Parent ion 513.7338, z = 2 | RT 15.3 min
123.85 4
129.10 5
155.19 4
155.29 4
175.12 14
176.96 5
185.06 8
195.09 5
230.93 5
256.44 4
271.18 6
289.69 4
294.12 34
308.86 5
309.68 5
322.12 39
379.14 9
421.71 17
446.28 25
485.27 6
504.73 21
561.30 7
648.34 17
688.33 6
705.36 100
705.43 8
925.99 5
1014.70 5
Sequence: SN[Ammonia-loss]HGSDASLR
Assignment confidence: medium
Neutral mass: 1025.453 Da
Assigned peaks: 175.12 = y1, 446.28 = y4, 561.30 = y5, 648.34 = y6, 705.36 = y7, 421.71 = y8^2+, 185.06 = b2, 322.12 = b3, 379.14 = b4, 271.18 = y2-NH3, 688.33 = y7-NH3, 294.12 = a3, 504.73 = parent-H2O^2+, 195.09 = int(HG)

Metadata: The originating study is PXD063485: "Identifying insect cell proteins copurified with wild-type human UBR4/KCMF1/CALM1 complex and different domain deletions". The sample analysed here came from Trichoplusia ni. Experimental condition: strain: High Five cells; material: purified recombinant human UBR4/KCMF1/CALM1 complex with copurified insect proteins; extract: HisTrap affinity and size-exclusion purification. Digestion: trypsin. Instrument: Orbitrap Exploris 480, HCD.